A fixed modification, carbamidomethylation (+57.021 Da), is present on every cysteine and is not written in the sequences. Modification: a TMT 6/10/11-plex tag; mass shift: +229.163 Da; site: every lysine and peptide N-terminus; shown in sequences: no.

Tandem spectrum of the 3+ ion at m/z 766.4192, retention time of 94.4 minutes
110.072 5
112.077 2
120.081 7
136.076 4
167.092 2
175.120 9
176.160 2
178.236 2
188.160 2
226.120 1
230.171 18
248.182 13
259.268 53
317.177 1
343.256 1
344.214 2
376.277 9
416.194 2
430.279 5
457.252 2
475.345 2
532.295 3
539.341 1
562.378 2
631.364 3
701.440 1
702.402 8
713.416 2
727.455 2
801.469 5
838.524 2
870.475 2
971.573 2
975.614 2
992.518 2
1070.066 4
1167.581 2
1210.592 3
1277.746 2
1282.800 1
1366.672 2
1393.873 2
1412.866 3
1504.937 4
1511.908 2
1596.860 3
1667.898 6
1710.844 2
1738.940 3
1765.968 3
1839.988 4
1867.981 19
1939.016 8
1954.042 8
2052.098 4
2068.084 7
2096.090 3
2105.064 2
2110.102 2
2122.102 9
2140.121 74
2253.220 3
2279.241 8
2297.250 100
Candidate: no reliable match
Observed mass: 2296.236 Da

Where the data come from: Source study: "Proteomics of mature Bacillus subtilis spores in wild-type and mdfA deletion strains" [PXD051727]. Derived from Bacillus subtilis PY79. The peptides result from digestion with trypsin. These spectra were measured on Orbitrap Fusion.